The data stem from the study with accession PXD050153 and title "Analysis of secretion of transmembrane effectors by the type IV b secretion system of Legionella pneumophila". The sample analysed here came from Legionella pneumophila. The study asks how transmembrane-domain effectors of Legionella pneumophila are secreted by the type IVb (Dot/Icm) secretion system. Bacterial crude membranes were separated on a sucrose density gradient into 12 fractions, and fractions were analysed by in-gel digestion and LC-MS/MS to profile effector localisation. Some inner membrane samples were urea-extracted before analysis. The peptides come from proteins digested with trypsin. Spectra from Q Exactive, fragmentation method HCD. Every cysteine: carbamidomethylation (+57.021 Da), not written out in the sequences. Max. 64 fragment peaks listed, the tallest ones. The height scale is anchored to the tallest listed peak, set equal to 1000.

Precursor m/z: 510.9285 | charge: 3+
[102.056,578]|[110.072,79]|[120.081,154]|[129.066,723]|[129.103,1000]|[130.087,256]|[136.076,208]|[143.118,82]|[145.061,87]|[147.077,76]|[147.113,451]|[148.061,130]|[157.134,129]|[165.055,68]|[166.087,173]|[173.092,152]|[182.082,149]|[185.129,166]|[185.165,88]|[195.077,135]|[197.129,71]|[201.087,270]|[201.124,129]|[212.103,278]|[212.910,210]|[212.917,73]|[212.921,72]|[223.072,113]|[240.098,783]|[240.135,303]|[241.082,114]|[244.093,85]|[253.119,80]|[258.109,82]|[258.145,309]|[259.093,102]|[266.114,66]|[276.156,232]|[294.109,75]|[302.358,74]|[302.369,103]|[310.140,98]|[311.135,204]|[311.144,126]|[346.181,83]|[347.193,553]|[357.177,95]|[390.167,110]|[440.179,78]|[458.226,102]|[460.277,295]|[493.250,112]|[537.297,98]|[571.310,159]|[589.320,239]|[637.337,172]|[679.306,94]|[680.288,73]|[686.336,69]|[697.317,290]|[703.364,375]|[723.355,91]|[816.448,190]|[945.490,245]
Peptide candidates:
- EQAEKELNELAEK - 0.99
Modified residues: none; Calculated monoisotopic mass: 1529.7573 Da; Bond coverage: 10 of 12; Neutral mass: 1529.764 Da
Identified fragments: a1 102.056; y1-H2O 129.103; y1-NH3 130.087; y1 147.113; int LA-CO 157.134; int AE-CO 173.092; int LA 185.129; int AE 201.087; b2-H2O 240.098; b2-NH3 241.082; int NE 244.093; b2 258.109; y2-H2O 258.145; y2 276.156; b3-H2O 311.135; y3 347.193; int ELN 357.177; b4-H2O 440.179; int AEKE 458.226; y4 460.277; y9++ 537.297; y5-H2O 571.310; y5 589.320; y11++ 637.337; y6-NH3 686.336; b6-H2O 697.317; y6 703.364; y7 816.448; y8 945.490